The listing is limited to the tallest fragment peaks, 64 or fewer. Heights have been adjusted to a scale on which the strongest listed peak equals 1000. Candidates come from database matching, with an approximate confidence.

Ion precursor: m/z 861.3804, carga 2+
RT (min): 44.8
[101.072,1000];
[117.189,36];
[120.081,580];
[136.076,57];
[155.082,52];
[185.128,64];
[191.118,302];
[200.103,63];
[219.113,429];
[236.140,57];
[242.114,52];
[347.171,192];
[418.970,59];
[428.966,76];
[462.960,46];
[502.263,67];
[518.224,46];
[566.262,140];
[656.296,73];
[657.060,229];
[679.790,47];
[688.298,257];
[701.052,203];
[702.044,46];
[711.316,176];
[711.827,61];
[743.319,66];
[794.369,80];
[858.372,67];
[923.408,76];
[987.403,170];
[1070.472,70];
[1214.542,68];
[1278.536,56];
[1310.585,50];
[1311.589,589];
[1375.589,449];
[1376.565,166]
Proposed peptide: FAQPGSFEYEYAM(+15.99)R(+10.01) [99%]
PTMs: oxidation on M13 and a heavy SILAC label on R14 | Chemical formula: C72[13C]6H106N14[15N]4O24S | Monoisotopic mass: 1720.7431 Da | Mass error: +1.8 ppm | Intensity explained: 76% | Bond coverage: 6 of 13 | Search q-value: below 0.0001 | Protein match: Non-POU domain-containing octamer-binding protein (NONO, Q15233) | Neutral mass: 1720.746 Da
Peak labels:
185.13	y_1 +R(+10.01)
566.26	y_4 +YAM(+15.99)
858.37	y_6 +YE
1278.54	y_10
1375.59	y_11 +P
688.30	y_11++
219.11	b_2 +FA
347.17	b_3 +Q
502.26	y_4-CH4SO
794.37	y_6-CH4SO
1214.54	y_10-CH4SO
1311.59	y_11-CH4SO
656.30	y_11-CH4SO++
679.79	y_11-NH3++
743.32	y_12-H2O++
191.12	a_2
155.08	internal PG
200.10	internal AQ
242.11	internal PGS
518.22	internal PGSFE
101.07	Imm-Q
120.08	Imm-F
136.08	Imm-Y

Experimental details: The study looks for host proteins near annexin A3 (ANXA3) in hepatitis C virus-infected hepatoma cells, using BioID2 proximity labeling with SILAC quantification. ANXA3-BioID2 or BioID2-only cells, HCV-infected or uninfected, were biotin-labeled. The sample: organism: Homo sapiens; hepatitis C virus; strain: Huh7.5; material: cell lysate streptavidin pull-down; extract: biotinylated proteins, streptavidin enrichment, in-gel trypsin digest. Digestion: trypsin. The instrument in this experiment was Q Exactive; ions were fragmented by HCD.